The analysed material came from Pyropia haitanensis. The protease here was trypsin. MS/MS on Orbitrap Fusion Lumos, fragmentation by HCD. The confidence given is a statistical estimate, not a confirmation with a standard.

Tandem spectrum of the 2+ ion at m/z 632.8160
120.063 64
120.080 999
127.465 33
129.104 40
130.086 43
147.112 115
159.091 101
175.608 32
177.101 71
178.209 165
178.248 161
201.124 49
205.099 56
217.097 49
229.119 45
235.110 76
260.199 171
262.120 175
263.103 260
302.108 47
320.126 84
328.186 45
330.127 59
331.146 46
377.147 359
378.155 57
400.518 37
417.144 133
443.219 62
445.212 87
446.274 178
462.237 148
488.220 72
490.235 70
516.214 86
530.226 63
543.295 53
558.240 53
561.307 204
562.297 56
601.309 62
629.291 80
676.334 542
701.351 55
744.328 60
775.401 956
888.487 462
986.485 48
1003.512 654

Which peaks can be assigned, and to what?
{"147.112": "y1 +K", "260.199": "y2 +L", "446.274": "y3 +W", "561.307": "y4 +D", "676.334": "y5 +D", "775.401": "y6 +V", "888.487": "y7 +L", "1003.512": "y8 +D", "262.120": "b3 +GGF", "377.147": "b4 +D", "490.235": "b5 +L", "129.104": "y1-18", "130.086": "y1-17", "543.295": "y4-18", "986.485": "y8-17", "462.237": "a5", "177.101": "int(GF-28)", "201.124": "int(DL-28)", "205.099": "int(GF)", "229.119": "int(DL)", "235.110": "int(FD-28)", "263.103": "int(FD)", "320.126": "int(GFD)", "328.186": "int(DLV)", "417.144": "int(DDW)", "443.219": "int(DLVD)", "516.214": "int(VDDW)", "530.226": "int(DDWL)", "120.080": "immonium F", "159.091": "immonium W"}

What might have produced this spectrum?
{"GGFDLVDDWLK": "99%"}